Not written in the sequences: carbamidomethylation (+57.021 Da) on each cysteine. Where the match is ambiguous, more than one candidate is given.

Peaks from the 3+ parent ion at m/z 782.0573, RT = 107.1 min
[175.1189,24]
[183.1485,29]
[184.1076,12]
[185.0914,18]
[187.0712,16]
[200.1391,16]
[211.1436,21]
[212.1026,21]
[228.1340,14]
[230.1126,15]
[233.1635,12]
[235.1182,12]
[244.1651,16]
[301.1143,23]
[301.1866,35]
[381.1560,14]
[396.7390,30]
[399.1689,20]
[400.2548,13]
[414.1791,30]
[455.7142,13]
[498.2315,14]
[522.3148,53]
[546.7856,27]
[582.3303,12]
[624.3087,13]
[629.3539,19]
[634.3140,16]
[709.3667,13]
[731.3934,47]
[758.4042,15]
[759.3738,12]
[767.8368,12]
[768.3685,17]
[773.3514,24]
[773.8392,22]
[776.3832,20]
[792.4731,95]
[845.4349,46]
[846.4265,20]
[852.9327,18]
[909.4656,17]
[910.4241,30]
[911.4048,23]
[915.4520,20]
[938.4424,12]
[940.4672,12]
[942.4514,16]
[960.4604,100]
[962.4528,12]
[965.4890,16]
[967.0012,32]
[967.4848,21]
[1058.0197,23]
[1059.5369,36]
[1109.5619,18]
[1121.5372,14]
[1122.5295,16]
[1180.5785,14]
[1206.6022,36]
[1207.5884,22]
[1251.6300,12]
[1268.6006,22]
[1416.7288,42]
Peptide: QTWVFEHPIFVN[Deamidated]SEGTAVGPK
Confidence: 99%
Modified residues: deamidation on N12; Elemental formula: C109H158N26O32; Theoretical neutral mass: 2343.1535 Da; Mass error: -1.5 ppm; Explained intensity: 52%; Protein: Stage V sporulation protein AD (BATR1942_09985, A0ABM5LYG5); Species: Bacillus atrophaeus; Measured neutral mass: 2343.150 Da; Order taken from the database: Q1-T2, W3-V4, F5-H7, P8-I9, G15-A17, P20-K21
Peak identities:
y10	960.4604
y9	845.4349
y14	1416.7288
y12	1206.6022
y11	1059.5369
y3	301.1866
b7-18	910.4241
FEH internal	414.1791
PI-28 internal	183.1485
b6-18	773.3514
y19^2	1058.0197
b7-17	911.4048
b10-17	1268.6006
b2-18	212.1026
PI internal	211.1436
b3-17	399.1689
y17^2	915.4520
prec-17^3	776.3832
y7	629.3539
b10-18^2	634.3140
y10-18	942.4514
y2	244.1651
EG internal	187.0712
b2	230.1126
y8	758.4042
b9-17	1121.5372
b4-17	498.2315
AVG internal	228.1340
b7-18^2	455.7142
y4	400.2548
HP internal	235.1182

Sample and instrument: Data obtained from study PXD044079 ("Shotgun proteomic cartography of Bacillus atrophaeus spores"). Origin (species): Bacillus atrophaeus ATCC 9372. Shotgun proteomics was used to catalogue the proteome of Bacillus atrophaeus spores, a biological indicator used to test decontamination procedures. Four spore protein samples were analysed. Sample conditions: strain: ATCC 9372; material: spores; extract: SDS-PAGE single band, trypsin digest. Enzymatic digestion was performed using trypsin. Instrument for these spectra: Q Exactive HF.